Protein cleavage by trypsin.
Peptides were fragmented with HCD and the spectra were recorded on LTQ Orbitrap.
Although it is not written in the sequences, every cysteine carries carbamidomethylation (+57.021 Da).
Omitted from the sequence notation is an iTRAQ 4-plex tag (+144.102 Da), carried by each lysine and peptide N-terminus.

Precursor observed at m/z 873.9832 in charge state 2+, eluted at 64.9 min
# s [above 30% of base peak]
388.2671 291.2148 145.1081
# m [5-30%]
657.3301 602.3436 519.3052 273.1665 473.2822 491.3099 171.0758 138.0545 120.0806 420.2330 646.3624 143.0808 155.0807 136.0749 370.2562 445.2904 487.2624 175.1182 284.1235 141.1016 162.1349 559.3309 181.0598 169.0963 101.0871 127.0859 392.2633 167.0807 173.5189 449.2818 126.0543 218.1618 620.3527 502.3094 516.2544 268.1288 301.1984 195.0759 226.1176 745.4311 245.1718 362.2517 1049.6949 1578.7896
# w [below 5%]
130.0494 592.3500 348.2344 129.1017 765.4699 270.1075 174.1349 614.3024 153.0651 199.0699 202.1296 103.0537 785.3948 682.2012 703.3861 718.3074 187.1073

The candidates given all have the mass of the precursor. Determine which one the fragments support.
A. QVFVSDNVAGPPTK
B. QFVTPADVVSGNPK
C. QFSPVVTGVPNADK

B = QFVTPADVVSGNPK. b and y ion matches: 4 for A, 10 for B and 4 for C.

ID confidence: high, 99%
Fragment assignments: 120.08 = imm(F), 141.10 = internal PA-CO, 145.11 = tag ion, 169.10 = internal PA, 187.11 = internal VS, 245.17 = a1, 273.17 = b1, 284.12 = internal PAD, 291.21 = y1, 370.26 = y2-H2O, 388.27 = y2, 420.23 = b2, 491.31 = a3, 502.31 = y3, 519.31 = b3, 559.33 = y4, 602.34 = b4-H2O, 620.35 = b4, 646.36 = y5, 745.43 = y6